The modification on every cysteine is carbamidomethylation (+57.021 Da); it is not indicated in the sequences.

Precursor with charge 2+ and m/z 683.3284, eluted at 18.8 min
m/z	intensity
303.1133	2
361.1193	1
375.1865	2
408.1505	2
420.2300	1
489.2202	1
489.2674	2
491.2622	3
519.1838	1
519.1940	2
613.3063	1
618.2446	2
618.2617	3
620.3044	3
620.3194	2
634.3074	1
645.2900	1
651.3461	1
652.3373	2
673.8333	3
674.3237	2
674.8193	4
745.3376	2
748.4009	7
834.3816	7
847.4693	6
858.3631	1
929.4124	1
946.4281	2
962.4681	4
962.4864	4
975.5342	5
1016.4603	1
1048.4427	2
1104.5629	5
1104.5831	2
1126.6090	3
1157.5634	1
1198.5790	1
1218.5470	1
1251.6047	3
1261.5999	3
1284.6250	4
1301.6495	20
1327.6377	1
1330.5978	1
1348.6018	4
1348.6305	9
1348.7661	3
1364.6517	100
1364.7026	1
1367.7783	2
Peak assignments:
420.2300,y3
491.2622,y4
519.1838,b4
618.2617,b5
620.3044,y5
674.3237,p-H2O++
674.8193,p-NH3++
748.4009,y6
847.4693,y7
858.3631,b7-NH3
929.4124,b8-NH3
946.4281,b8
975.5342,y8
1104.5629,y9
1251.6047,y10
Proposed peptide: NM(ox)EQVKEACIK 0.99
Formula: C55H96N16O20S2
Monoisotopic mass: 1364.6428 Da
Precursor mass error: -0.4 ppm
Bond coverage: 8 of 10
Organism: Chryseobacterium nematophagum
Neutral mass: 1364.642 Da
Order taken from the database: C9-K11

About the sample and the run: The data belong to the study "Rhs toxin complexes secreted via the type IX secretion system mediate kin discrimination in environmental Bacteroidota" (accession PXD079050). Biological source: Chryseobacterium nematophagum. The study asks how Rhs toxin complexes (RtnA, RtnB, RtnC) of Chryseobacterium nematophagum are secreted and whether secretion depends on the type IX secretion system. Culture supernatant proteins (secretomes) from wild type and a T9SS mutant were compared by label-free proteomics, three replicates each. The sample: material: culture supernatant (secreted proteins); time: overnight culture; extract: TCA precipitation. Peptides were produced with trypsin as the protease. Acquired on timsTOF HT.